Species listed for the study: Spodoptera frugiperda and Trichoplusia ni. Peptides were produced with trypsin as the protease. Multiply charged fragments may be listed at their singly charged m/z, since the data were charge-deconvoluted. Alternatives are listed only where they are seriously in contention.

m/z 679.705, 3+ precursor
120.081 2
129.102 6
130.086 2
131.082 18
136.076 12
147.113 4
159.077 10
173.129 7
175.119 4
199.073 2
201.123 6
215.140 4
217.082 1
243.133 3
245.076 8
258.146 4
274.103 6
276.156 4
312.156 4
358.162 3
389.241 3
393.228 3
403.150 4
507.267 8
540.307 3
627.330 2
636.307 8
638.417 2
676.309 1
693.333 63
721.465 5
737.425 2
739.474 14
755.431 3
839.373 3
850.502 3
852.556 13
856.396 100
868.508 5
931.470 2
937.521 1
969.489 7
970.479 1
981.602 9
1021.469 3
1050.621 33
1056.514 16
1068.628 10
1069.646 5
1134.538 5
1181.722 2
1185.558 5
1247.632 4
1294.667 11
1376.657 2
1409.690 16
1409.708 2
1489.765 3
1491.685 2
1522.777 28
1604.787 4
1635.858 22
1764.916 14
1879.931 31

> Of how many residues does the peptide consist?
A total of 18 residues.

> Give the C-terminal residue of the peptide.
Residue: arginine (R).

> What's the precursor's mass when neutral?
First m/z − 1.00728, then × 3: 2036.093 Da.

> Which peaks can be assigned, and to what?
175.119 y1 +R | 393.228 y3 +FA | 507.267 y4 +N | 636.307 y5 +E | 693.333 y6 +G | 856.396 y7 +Y | 969.489 y8 +I | 1056.514 y9 +S | 1185.558 y10 +E | 201.123 b2 +LS | 638.417 b6 | 739.474 b7 +T | 852.556 b8 +L | 981.602 b9 +E | 1068.628 b10 +S | 1181.722 b11 +I | 676.309 y6-NH3 | 839.373 y7-NH3 | 721.465 b7-H2O | 1050.621 b10-H2O | 173.129 a2 | 199.073 internal-ES-H2O | 215.140 internal-TL | 217.082 internal-ES | 243.133 internal-LE | 540.307 internal-PVTLE | 120.081 immonium F | 136.076 immonium Y

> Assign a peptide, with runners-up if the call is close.
* LSIKPVTLESIYGENFAR [firm]